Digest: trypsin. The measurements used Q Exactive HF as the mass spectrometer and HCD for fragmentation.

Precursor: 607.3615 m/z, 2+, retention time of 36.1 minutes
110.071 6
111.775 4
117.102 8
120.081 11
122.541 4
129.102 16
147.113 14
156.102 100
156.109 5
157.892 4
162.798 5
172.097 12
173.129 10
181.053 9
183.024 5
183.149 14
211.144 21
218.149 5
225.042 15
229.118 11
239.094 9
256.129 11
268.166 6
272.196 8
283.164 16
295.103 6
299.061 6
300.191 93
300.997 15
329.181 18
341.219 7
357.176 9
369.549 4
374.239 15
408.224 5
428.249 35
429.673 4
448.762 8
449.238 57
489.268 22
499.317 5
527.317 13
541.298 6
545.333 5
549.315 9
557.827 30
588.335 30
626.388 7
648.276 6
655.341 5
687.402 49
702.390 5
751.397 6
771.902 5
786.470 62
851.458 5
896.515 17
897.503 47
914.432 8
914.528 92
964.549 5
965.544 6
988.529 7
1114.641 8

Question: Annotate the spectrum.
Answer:
ion	m/z
b2	300.191
y8	914.528
y7	786.470
y6	687.402
y8-NH3	897.503
b3	428.249
y9^2+	557.827
y5	588.335
y4	489.268
int. K(+72.02)Q	329.181
y8-H2O	896.515
b2-NH3	283.164
y1-H2O	129.102
y3	374.239
y1	147.113
b4	527.317
y9-NH3^2+	549.315
y8-H2O^2+	448.762
a2	272.196
y9	1114.641
b5	626.388

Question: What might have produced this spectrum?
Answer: VK(+72.02)QVVVDNLK, 0.90